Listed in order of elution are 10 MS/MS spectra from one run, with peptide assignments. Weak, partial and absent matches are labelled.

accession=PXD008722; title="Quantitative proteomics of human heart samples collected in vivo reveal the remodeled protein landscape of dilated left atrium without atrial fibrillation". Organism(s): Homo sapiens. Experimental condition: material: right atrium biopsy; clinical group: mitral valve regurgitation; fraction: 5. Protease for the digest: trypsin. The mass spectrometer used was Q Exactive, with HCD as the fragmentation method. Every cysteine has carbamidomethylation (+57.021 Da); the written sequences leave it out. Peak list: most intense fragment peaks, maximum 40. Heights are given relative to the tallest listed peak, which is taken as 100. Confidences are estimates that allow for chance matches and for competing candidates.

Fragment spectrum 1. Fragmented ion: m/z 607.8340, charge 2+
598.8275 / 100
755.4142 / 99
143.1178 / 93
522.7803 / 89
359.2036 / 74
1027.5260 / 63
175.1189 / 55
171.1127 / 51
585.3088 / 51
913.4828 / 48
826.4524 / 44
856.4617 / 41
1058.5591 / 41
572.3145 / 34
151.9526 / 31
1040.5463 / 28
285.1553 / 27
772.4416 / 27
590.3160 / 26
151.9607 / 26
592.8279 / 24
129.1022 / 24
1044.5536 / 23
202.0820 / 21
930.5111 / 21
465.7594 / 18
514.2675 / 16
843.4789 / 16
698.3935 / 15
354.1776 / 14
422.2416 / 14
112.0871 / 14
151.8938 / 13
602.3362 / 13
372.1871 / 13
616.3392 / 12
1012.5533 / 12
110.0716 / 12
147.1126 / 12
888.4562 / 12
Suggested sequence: AVNSAGISRPSR 99%
Explained intensity: 83%
Species: Homo sapiens
Peak identities:
112.0871 → immonium R-NH3
143.1178 → a2
171.1127 → b2
175.1189 → y1
202.0820 → internal-NS
285.1553 → b3
354.1776 → b4-H2O
359.2036 → y3
372.1871 → b4
422.2416 → y8++
465.7594 → y9++
514.2675 → y10-NH3++
522.7803 → y10++
572.3145 → y11++
585.3088 → y5-NH3
598.8275 → prec-H2O++
602.3362 → y5
698.3935 → y6-NH3
755.4142 → y7-NH3
772.4416 → y7
826.4524 → y8-NH3
843.4789 → y8
856.4617 → b9
913.4828 → y9-NH3
930.5111 → y9
1012.5533 → a11
1027.5260 → y10-NH3
1040.5463 → b11
1044.5536 → y10

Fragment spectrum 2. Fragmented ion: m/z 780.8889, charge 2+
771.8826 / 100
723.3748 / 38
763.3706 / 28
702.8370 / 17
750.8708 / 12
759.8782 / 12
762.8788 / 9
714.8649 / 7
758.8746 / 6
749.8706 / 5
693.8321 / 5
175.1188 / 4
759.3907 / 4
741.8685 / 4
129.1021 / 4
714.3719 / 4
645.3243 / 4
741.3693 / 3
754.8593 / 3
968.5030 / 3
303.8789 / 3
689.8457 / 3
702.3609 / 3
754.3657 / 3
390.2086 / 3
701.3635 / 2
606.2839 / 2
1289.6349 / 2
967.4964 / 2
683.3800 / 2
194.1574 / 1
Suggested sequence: DRGEVIRESENTR 90%
Explained intensity: 57%
Species: Homo sapiens
Peak identities:
175.1188 → y1
390.2086 → y3
606.2839 → y5
645.3243 → y11++
693.8321 → b12++
714.3719 → y12-H2O++
714.8649 → y12-NH3++
723.3748 → y12++
771.8826 → prec-H2O++
1289.6349 → y11

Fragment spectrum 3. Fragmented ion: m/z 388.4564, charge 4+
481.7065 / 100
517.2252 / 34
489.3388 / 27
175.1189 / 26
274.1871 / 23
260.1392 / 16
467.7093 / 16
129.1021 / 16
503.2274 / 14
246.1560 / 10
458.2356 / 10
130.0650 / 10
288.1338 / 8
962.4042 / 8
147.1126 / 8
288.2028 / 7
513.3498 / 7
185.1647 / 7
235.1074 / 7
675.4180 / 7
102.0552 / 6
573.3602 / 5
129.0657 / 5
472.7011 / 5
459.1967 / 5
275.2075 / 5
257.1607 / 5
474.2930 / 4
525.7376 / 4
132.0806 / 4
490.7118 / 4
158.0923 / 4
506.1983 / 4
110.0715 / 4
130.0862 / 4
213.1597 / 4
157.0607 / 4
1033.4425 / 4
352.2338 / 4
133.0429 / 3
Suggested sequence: EGAEHERGNAILVR 60%
Peak identities:
102.0552 → a1
110.0715 → immonium H
129.0657 → internal-GA
158.0923 → y1-NH3
175.1189 → y1
185.1647 → internal-LV-CO
213.1597 → internal-LV
257.1607 → y2-NH3
274.1871 → y2
481.7065 → b9-H2O++
490.7118 → b9++
506.1983 → b5-H2O
517.2252 → b10-H2O++
962.4042 → b9-H2O
1033.4425 → b10-H2O

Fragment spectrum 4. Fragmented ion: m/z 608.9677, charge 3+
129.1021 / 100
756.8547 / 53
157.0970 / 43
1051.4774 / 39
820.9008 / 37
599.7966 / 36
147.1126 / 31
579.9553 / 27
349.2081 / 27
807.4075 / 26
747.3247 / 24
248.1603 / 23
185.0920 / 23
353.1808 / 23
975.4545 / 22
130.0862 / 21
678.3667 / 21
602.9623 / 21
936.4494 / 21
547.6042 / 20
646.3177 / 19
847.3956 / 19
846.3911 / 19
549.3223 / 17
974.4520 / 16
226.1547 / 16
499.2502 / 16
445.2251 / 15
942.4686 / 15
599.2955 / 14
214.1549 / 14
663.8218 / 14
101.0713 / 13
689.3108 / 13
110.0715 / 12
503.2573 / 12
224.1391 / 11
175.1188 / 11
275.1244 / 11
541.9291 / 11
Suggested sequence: SPKGEFKDEEETVTTK 99%
Explained intensity: 72%
Species: Homo sapiens
Peak identities:
129.1021 → y1-H2O
130.0862 → y1-NH3
147.1126 → y1
157.0970 → b3++
185.0920 → b2
226.1547 → internal-PK
248.1603 → y2
349.2081 → y3
353.1808 → b4-NH3
445.2251 → b8++
499.2502 → b5
547.6042 → y14+++
549.3223 → y5
579.9553 → y15+++
602.9623 → prec-H2O+++
646.3177 → b6
663.8218 → y11++
678.3667 → y6
689.3108 → b12++
756.8547 → y13++
807.4075 → y7
820.9008 → y14++
936.4494 → y8
1051.4774 → y9

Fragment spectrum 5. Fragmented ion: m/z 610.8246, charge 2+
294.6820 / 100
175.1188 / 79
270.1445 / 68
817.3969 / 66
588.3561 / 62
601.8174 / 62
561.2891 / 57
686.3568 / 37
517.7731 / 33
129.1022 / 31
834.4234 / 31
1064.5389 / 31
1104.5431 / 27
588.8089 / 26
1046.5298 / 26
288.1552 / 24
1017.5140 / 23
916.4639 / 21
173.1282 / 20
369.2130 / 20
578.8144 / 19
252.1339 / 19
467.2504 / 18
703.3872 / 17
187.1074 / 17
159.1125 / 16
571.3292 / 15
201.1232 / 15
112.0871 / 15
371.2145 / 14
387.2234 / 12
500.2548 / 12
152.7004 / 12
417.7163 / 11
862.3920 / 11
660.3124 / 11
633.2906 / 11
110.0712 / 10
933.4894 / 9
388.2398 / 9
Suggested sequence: VSTVMDTVGRR 99%
Explained intensity: 85%
Species: Homo sapiens
Peak identities:
112.0871 → immonium R-NH3
159.1125 → a2
173.1282 → internal-TV-CO
175.1188 → y1
187.1074 → b2
201.1232 → internal-TV
270.1445 → b3-H2O
288.1552 → b3
294.6820 → y5++
369.2130 → b4-H2O
371.2145 → y3-NH3
387.2234 → b4
388.2398 → y3
417.7163 → y7++
467.2504 → y8++
500.2548 → b5-H2O
517.7731 → y9++
561.2891 → y10++
571.3292 → y5-NH3
588.3561 → y5
601.8174 → prec-H2O++
633.2906 → b6
686.3568 → y6-NH3
703.3872 → y6
817.3969 → y7-NH3
834.4234 → y7
916.4639 → y8-NH3
933.4894 → y8
1017.5140 → y9-NH3
1046.5298 → b10
1104.5431 → y10-NH3

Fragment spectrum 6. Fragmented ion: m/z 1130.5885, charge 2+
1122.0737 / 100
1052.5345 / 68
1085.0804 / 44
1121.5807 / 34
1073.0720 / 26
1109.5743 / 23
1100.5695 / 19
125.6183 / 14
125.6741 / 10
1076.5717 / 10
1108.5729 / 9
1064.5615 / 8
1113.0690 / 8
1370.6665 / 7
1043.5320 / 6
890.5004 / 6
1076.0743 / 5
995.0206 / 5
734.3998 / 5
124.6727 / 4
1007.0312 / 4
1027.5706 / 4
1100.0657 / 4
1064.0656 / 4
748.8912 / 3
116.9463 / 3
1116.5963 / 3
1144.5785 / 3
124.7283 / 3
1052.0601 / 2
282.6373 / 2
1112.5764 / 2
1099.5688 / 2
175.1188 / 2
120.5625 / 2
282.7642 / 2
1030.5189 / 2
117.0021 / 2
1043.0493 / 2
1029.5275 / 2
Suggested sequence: DSIVQLCTARPERPMAFLR 90%
Explained intensity: 44%
Species: Homo sapiens
Peak identities:
175.1188 → y1
734.3998 → y6
890.5004 → y7
1043.5320 → b18++
1064.0656 → y18-H2O++
1064.5615 → y18-NH3++
1073.0720 → y18++
1099.5688 → y9-NH3
1116.5963 → y9
1121.5807 → prec-H2O++
1122.0737 → prec-NH3++
1144.5785 → b10
1370.6665 → b12

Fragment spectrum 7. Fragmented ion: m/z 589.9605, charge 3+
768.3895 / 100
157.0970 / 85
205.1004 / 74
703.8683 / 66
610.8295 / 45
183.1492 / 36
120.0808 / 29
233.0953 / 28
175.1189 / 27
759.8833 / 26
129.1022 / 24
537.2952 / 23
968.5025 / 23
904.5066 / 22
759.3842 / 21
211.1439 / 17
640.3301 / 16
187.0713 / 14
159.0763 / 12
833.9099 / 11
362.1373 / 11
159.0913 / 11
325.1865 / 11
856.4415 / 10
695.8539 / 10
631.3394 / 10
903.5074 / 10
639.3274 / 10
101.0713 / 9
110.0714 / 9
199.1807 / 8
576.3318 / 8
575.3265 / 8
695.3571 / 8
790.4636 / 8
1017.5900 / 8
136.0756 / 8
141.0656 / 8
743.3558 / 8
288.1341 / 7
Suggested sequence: TMEWFTVLEHYRR 99%
Explained intensity: 61%
Species: Homo sapiens
Peak identities:
110.0714 → immonium H
120.0808 → immonium F
136.0756 → immonium Y
159.0913 → immonium W
175.1189 → y1
205.1004 → a2
233.0953 → b2
362.1373 → b3
537.2952 → y8++
610.8295 → y9++
631.3394 → y4
695.3571 → y10-NH3++
695.8539 → y10-NH3++ M+1
703.8683 → y10++
743.3558 → y5-NH3
759.3842 → y11-H2O++
759.8833 → y11-NH3++
768.3895 → y11++
833.9099 → y12++
856.4415 → y6-NH3

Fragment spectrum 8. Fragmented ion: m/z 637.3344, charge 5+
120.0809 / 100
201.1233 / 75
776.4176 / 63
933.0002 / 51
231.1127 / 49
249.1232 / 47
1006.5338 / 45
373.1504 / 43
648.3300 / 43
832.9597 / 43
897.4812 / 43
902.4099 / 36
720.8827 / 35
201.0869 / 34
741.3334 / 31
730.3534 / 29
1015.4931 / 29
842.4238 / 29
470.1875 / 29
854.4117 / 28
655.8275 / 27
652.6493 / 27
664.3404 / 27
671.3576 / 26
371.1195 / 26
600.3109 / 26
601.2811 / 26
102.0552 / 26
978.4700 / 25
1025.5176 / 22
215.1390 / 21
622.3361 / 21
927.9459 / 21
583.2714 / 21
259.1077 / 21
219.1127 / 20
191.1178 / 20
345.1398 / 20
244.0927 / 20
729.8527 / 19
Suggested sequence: ESGDVLLSGAEIFAELGEVIKGVKPAHCEK 90%
Explained intensity: 55%
Species: Homo sapiens
Peak identities:
102.0552 → a1
120.0809 → immonium F
191.1178 → internal-FA-CO
201.0869 → internal-AE
201.1233 → internal-LS
219.1127 → internal-FA
345.1398 → internal-SGAE
371.1195 → b4-H2O
470.1875 → b5-H2O
583.2714 → b6-H2O
601.2811 → b6
622.3361 → y17+++
671.3576 → y18+++
741.3334 → y6
776.4176 → y14++
832.9597 → y15++
897.4812 → y16++
933.0002 → y17++
1006.5338 → y18++
1025.5176 → y9

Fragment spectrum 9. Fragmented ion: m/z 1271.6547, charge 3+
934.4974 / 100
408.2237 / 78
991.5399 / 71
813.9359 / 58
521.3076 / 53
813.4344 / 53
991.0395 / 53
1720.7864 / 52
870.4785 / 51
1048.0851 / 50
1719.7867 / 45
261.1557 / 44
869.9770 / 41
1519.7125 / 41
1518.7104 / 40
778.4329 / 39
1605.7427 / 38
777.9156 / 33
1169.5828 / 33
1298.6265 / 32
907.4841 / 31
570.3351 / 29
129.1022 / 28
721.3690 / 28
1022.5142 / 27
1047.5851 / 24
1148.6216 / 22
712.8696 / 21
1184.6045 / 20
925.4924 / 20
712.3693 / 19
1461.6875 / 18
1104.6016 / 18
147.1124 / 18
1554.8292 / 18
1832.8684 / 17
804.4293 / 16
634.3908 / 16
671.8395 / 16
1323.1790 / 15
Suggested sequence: EVGRKPPTFGDASVIALELLNSGYEFDEGSIIFNK 99%
Explained intensity: 95%
Species: Homo sapiens
Peak identities:
129.1022 → y1-H2O
147.1124 → y1
261.1557 → y2
408.2237 → y3
521.3076 → y4
570.3351 → b5
634.3908 → y5
671.8395 → b13++
712.3693 → b14-H2O++
712.8696 → b14-H2O++ M+1
721.3690 → b14++
777.9156 → b15++
804.4293 → b16-H2O++
813.4344 → b16++
813.9359 → b16++ M+1
869.9770 → b17++
870.4785 → b17++ M+1
907.4841 → y8
925.4924 → b18-H2O++
934.4974 → b18++
991.0395 → b19++
991.5399 → b19++ M+1
1022.5142 → y9
1047.5851 → b20++
1048.0851 → b20++ M+1
1104.6016 → b21++
1169.5828 → y10
1184.6045 → b11
1298.6265 → y11
1461.6875 → y12
1518.7104 → y13
1519.7125 → y13 M+1
1554.8292 → b15
1605.7427 → y14
1719.7867 → y15
1720.7864 → y15 M+1
1832.8684 → y16

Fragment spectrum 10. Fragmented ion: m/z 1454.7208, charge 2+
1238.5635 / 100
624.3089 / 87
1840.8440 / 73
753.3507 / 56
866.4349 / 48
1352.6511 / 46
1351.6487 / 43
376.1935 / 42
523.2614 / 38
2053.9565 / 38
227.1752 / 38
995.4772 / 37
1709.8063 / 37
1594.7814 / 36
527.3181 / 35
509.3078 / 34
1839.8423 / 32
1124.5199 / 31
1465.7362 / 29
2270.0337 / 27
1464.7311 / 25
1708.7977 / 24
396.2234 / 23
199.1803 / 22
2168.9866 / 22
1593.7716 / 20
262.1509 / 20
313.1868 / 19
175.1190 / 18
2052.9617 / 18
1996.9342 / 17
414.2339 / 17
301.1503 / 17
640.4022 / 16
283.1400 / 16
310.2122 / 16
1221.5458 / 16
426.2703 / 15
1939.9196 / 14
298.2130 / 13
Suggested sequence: ILAQTLTDGGVMDELINEELETFNSR 99%
Explained intensity: 85%
Species: Homo sapiens
Peak identities:
175.1190 → y1
199.1803 → a2
227.1752 → b2
262.1509 → y2
283.1400 → internal-AQT-H2O
298.2130 → b3
301.1503 → internal-AQT
313.1868 → internal-LAQ
376.1935 → y3
414.2339 → internal-LAQT
426.2703 → b4
509.3078 → b5-H2O
523.2614 → y4
527.3181 → b5
624.3089 → y5
640.4022 → b6
753.3507 → y6
866.4349 → y7
995.4772 → y8
1124.5199 → y9
1221.5458 → y10-NH3
1238.5635 → y10
1351.6487 → y11
1352.6511 → y11 M+1
1464.7311 → y12
1465.7362 → y12 M+1
1593.7716 → y13
1594.7814 → y13 M+1
1708.7977 → y14
1709.8063 → y14 M+1
1839.8423 → y15
2052.9617 → y18
2053.9565 → y18 M+1